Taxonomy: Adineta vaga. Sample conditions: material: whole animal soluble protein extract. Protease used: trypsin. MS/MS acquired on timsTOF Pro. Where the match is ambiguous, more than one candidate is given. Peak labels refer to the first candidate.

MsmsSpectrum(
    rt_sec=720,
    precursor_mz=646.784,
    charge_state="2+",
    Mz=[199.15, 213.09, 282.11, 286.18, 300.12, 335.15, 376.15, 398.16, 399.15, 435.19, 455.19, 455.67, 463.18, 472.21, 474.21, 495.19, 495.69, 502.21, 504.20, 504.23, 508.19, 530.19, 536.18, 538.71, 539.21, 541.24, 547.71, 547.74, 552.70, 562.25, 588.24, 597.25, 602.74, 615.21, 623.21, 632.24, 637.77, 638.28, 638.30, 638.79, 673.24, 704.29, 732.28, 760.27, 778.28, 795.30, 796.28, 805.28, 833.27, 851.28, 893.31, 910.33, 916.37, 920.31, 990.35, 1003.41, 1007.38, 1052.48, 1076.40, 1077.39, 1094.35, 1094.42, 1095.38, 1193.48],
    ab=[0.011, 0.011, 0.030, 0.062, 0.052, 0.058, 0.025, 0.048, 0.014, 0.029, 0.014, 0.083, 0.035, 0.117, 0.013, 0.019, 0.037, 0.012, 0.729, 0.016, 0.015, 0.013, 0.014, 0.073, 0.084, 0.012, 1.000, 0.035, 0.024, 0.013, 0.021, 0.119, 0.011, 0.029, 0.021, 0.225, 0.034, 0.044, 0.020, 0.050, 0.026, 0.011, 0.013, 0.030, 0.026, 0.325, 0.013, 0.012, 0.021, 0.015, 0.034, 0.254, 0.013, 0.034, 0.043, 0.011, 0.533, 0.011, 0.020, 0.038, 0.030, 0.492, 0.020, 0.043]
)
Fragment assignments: 213.09 internal-PD | 282.11 internal-SPD-H2O | 286.18 b3 | 300.12 internal-SPD | 335.15 y2 | 376.15 internal-PDY | 398.16 y5^2+ | 455.19 y3-NH3 | 455.67 y6^2+ | 463.18 internal-SPDY | 472.21 y3 | 495.19 y7-H2O^2+ | 504.20 y7^2+ | 536.18 internal-PDYC[+57.0215] | 538.71 y8-H2O^2+ | 539.21 y8-H2O^2+ isotope | 547.71 y8^2+ | 588.24 y9-H2O^2+ | 597.25 y9^2+ | 615.21 y4-NH3 | 632.24 y4 | 637.77 parent-H2O^2+ | 638.28 parent-H2O^2+ isotope | 673.24 internal-PDYC[+57.0215]H | 778.28 y5-NH3 | 795.30 y5 | 833.27 internal-PDYC[+57.0215]HC[+57.0215] | 893.31 y6-NH3 | 910.33 y6 | 990.35 y7-NH3 | 1007.38 y7 | 1076.40 y8-H2O | 1077.39 y8-NH3 | 1094.42 y8 | 1193.48 y9
First choice: VVSPDYC[+57.0215]HC[+57.0215]R
Estimated confidence: high
Formula: C53H81N17O17S2
Calculated monoisotopic mass: 1291.5438 Da
Intensity explained: 90%
Bond coverage: 8 of 9
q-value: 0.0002
Neutral mass: 1291.553 Da
Order not shown by the fragments: C9-R10